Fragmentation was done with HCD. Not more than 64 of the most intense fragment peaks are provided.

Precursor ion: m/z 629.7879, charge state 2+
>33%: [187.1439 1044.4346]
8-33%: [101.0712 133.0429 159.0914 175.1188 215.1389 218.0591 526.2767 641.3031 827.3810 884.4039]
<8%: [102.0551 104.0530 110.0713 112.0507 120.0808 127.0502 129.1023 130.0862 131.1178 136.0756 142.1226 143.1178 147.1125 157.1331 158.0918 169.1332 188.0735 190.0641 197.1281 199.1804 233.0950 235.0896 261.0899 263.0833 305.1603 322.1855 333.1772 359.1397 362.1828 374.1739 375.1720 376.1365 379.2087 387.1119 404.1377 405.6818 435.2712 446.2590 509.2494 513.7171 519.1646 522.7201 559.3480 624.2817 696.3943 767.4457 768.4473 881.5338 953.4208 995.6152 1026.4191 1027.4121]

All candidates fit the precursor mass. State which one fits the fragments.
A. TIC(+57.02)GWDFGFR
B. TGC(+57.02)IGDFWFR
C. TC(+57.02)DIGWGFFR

Answer: A (TIC(+57.02)GWDFGFR).

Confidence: almost certain
Annotated peaks:
a2 187.1439
y8 1044.4346
y4 526.2767
y7 884.4039
immonium C(cam) 133.0429
y5 641.3031
b2 215.1389
int C(+57.02)G 218.0591
y6 827.3810
immonium W 159.0914
y1 175.1188
y3 379.2087
immonium F 120.0808
y8-NH3 1027.4121
int C(+57.02)GW 404.1377
int C(+57.02)GWD 519.1646
int C(+57.02)G-CO 190.0641
b3 375.1720
y2 322.1855
y4-NH3 509.2494
y8-H2O^2 513.7171
y8^2 522.7201
y1-NH3 158.0918
y5-NH3 624.2817
y6-NH3^2 405.6818
y3-NH3 362.1828
y2-NH3 305.1603
y8-H2O 1026.4191
b2-H2O 197.1281